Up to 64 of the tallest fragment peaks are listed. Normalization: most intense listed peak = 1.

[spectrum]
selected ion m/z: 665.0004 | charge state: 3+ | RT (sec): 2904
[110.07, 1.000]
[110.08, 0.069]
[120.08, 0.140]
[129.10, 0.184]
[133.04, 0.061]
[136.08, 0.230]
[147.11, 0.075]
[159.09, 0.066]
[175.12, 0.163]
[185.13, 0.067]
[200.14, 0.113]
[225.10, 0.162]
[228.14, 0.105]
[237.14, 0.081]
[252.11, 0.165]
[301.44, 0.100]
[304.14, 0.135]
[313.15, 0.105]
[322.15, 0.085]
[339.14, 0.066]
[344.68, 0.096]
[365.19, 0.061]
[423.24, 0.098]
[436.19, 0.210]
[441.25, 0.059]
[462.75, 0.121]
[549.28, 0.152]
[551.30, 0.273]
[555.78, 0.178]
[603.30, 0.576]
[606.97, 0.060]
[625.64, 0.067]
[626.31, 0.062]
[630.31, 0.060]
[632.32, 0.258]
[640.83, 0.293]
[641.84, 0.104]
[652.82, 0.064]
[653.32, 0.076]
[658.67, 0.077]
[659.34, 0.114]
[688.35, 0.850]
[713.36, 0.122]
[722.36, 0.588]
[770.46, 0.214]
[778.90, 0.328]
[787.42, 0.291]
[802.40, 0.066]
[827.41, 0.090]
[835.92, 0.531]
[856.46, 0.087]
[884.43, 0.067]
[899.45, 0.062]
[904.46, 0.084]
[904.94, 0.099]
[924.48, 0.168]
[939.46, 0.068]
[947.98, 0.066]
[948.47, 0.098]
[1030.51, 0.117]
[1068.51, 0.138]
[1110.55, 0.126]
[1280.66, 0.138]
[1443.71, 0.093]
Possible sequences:
  SPAGSPSSSSGSLSRRSAASR at M+1, speculative
  QGPPGPPGPPGEIVYHHEK, speculative
Measured neutral mass: 1991.979 Da (M+1 peak)
Ions assigned, assuming the first:
175.12	y1
228.14	a3
313.15	b4
603.30	y19^3
658.67	p-H2O^3
904.46	y19^2

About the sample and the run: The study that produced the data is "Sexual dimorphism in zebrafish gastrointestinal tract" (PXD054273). The sample was prepared from Danio rerio. The sample: material: gastrointestinal tract. For digestion, trypsin was used. Acquisition details: instrument Q Exactive HF, fragmentation HCD.